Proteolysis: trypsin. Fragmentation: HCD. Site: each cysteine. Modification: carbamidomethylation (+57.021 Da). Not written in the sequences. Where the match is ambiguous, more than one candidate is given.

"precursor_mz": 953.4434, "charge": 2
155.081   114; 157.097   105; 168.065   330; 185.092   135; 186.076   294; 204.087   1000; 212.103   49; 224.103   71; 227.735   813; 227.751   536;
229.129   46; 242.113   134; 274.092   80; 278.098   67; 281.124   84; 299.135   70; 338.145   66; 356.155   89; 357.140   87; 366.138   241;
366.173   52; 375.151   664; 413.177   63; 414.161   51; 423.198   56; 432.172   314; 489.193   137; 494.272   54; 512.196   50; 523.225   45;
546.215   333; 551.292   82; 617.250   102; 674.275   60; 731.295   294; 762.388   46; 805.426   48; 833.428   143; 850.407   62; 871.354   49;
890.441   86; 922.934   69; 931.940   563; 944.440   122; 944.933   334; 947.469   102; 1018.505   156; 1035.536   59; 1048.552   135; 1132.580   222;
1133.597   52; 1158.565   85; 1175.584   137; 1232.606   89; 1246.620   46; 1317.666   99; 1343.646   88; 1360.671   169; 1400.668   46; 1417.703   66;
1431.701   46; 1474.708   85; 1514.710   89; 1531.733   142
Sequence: KGPGPGGPGGAGGAR[+0.9840]GGAGGGPSGD
Confidence: 90%
Also possible: none close
Modifications: citrullination on R15 | Calculated mass: 1904.8725 Da | Bonds covered: 15 of 24 | Neutral mass: 1904.872 Da | Order not shown by the fragments: K1-G6, P8-G10, S23-D25
Fragment ions:
- internal-GP, 155.081
- internal-PS-CO, 157.097
- internal-PS, 185.092
- internal-GPG, 212.103
- internal-GPS-H2O, 224.103
- internal-AR[+0.9840], 229.129
- internal-GPS, 242.113
- y_3, 278.098
- internal-GGPS, 299.135
- y_4-H2O, 357.140
- y_4, 375.151
- y_5-H2O, 414.161
- internal-PGGPGG, 423.198
- y_5, 432.172
- y_6, 489.193
- b_6, 494.272
- y_7, 546.215
- b_7, 551.292
- y_8, 617.250
- y_9, 674.275
- y_10, 731.295
- b_10, 762.388
- a_11, 805.426
- b_11, 833.428
- y_11-NH3, 871.354
- b_12, 890.441
- precursor-H2O²⁺, 944.440
- precursor-NH3²⁺, 944.933
- b_13, 947.469
- b_14, 1018.505
- b_15-NH3, 1158.565
- b_15, 1175.584
- b_16, 1232.606
- b_18-NH3, 1343.646
- b_18, 1360.671
- b_19-NH3, 1400.668
- b_19, 1417.703
- b_20, 1474.708
- b_21-NH3, 1514.710
- b_21, 1531.733